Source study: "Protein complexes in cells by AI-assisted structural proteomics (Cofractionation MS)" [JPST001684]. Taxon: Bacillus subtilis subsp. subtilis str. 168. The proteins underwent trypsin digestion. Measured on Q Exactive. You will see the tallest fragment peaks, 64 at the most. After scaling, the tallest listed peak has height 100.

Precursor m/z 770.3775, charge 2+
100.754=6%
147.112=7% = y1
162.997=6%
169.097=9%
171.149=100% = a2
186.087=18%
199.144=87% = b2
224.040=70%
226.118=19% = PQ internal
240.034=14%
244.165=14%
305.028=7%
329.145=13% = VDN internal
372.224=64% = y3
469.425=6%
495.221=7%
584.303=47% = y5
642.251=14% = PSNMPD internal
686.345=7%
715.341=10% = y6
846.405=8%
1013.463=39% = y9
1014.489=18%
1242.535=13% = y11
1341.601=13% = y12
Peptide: VVVDNPSNMPDPQK - 99%
Modifications: none
Calculated mass: 1538.7399 Da
Precursor error: +0.4 ppm
Matched intensity: 69%
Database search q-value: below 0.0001
Taxon: Bacillus subtilis
Measured neutral mass: 1538.740 Da